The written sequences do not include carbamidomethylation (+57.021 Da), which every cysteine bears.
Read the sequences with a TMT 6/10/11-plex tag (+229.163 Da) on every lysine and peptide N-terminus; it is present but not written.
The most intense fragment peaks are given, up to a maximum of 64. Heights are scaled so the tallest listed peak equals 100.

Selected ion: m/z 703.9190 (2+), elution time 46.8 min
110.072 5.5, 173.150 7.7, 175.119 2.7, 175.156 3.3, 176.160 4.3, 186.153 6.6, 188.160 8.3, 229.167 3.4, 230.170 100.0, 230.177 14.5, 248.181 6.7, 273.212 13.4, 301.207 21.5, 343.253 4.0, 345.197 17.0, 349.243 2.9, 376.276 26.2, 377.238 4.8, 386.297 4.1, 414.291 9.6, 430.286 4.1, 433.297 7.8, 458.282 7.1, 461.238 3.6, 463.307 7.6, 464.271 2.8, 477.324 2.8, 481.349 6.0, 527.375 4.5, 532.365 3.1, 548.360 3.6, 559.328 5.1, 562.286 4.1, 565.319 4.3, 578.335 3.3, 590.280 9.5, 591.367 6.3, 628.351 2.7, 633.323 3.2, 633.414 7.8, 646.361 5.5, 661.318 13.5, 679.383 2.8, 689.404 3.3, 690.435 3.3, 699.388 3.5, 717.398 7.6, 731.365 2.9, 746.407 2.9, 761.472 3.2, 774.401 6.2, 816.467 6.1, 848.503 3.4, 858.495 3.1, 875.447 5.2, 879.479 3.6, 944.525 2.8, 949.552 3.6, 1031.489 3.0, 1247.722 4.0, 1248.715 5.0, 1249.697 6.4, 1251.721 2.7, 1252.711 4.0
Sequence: DITSAVQSK, probability 99%
PTMs: only the fixed ones | Chemical formula: C55[13C]8H109N13[15N]2O20 | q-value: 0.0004
Fragment annotation: 230.170 intact tag, 345.197 b1, 376.276 y1, 430.286 a2, 458.282 b2, 463.307 y2, 559.328 b3, 591.367 y3, 628.351 b4-H2O, 646.361 b4, 689.404 a5, 690.435 y4, 699.388 b5-H2O, 717.398 b5, 761.472 y5, 816.467 b6, 848.503 y6, 944.525 b7, 949.552 y7

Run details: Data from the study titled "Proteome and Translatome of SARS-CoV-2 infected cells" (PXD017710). The specimen is from Homo sapiens. Recorded for this sample: run type: fraction series; material: cells; fraction: 5. The protease used was trypsin. These are HCD spectra acquired on Q Exactive HF.